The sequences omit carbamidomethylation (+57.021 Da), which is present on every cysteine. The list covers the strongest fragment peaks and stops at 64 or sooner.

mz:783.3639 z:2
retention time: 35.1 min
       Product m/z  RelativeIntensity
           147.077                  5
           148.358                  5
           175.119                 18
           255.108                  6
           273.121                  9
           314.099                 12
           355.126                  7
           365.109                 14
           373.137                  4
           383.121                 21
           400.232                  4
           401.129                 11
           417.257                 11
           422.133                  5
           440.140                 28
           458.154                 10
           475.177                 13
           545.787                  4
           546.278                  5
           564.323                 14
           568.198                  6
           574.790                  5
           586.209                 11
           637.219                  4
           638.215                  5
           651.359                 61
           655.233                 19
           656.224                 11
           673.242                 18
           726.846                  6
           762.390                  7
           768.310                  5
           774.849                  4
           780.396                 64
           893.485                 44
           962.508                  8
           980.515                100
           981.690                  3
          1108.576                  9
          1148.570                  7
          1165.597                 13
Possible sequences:
#1 (-17.03)-QDSSGQSLESFK(+114.04)R (firm)
PTMs: cyclisation to pyroglutamate on the N-terminus and a diglycine remnant of ubiquitin on K12 | Monoisotopic mass: 1564.7118 Da | Mass error: +0.9 ppm | Bond coverage: 10 of 12 | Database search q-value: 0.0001 | Protein's organism: Mus musculus | Neutral mass: 1564.713 Da | Order not shown by the fragments: Q1-S3
Labelled peaks: y(1) (175.119) | int(SGQ-H2O) (255.108) | int(SGQ) (273.121) | b(3) (314.099) | a(4) (373.137) | b(4)-H2O (383.121) | y(2)-NH3 (400.232) | b(4) (401.129) | y(2) (417.257) | b(5)-H2O (440.140) | b(5) (458.154) | y(8)-H2O++ (545.787) | y(8)-NH3++ (546.278) | y(3) (564.323) | b(6)-H2O (568.198) | y(9)-NH3++ (574.790) | b(6) (586.209) | y(4) (651.359) | b(7)-H2O (655.233) | b(7)-NH3 (656.224) | b(7) (673.242) | y(5)-H2O (762.390) | b(8)-H2O (768.310) | precursor-NH3++ (774.849) | y(5) (780.396) | y(6) (893.485) | y(7)-H2O (962.508) | y(7) (980.515) | y(8) (1108.576) | y(9)-NH3 (1148.570) | y(9) (1165.597)

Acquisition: Organism of origin: Mus musculus. Experimental condition: material: tibialis anterior muscle (pooled); extract: diGly (K-ε-GG) ubiquitin remnant peptide enrichment. The enzyme used for digestion was trypsin. Fragmentation by HCD; spectra measured on Orbitrap Fusion Lumos.